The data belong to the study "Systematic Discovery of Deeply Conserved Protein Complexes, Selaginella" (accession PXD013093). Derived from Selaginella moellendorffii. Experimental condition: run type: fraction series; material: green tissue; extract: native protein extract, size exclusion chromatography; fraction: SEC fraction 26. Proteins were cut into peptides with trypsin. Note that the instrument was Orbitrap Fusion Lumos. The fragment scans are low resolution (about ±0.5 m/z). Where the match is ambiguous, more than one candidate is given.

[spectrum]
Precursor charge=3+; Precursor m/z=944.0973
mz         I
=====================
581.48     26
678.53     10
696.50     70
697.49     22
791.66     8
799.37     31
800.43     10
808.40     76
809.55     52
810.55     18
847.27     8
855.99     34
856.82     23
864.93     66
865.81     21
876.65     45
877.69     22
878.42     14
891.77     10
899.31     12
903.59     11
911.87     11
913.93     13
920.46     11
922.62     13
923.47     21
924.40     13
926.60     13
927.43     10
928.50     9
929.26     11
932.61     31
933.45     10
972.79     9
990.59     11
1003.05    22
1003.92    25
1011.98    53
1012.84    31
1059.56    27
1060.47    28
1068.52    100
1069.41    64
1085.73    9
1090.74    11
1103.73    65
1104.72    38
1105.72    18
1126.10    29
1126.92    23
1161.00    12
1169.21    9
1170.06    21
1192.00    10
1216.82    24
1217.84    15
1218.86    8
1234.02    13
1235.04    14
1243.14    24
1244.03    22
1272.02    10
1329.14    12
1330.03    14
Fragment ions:
- y5, 581.48
- y6, 696.50
- y6 M+1, 697.49
- y7, 809.55
- y7 M+1, 810.55
- b9, 903.59
- y8-H2O, 922.62
- b19 2+, 1068.52
- y9, 1103.73
- y9 M+1, 1104.72
- b21 2+, 1169.21
- y10, 1216.82
- y10 M+1, 1217.84
Top hit: HPVAPSNSLSYAENFLYMLDSM[Oxidation]GDR
Chance of being right: 0.90
Modifications: oxidation on M22
Molecular formula: C123H184N32O41S2
Backbone bonds with an ion: 7 of 24
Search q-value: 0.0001